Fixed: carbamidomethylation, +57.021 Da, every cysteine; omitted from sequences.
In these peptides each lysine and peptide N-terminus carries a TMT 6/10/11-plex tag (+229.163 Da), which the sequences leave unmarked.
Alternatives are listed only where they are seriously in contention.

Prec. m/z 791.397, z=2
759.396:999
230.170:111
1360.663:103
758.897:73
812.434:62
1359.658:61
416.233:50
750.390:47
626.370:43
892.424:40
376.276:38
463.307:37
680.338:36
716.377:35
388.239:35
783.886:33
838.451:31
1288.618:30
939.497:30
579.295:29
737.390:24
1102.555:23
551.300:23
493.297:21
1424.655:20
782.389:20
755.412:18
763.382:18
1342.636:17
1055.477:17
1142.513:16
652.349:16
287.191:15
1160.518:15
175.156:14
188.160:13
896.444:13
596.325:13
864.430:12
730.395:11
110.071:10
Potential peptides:
#1 GEYTM[+15.9949]EYSK | secure
Chemical formula: C64[13C]8H110N12[15N]2O23S
Explained intensity: 72%
Taxon: Gallus gallus
Residues the ladder does not order: none
Fragment assignments:
376.276  y1+
463.307  y2+
626.370  y3+
755.412  y4+
287.191  b1+
416.233  b2+
579.295  b3+
680.338  b4+
838.451  y5-CH4SO+
939.497  y6-CH4SO+
1102.555  y7-CH4SO+
763.382  b5-CH4SO+
892.424  b6-CH4SO+
1142.513  b8-CH4SO+
388.239  a2+
551.300  a3+
652.349  a4+
759.396  prec-CH4SO++
782.389  prec-H2O++
230.170  intact tag

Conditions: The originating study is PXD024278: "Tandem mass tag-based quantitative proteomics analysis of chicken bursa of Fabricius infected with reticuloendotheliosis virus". This sample is of Gallus gallus origin. Experimental condition: strain: specific-pathogen-free chicken; material: bursa of Fabricius; fraction: 5. The peptides result from digestion with trypsin. The peptide ions were fragmented by HCD; the mass spectrometer was Q Exactive Plus.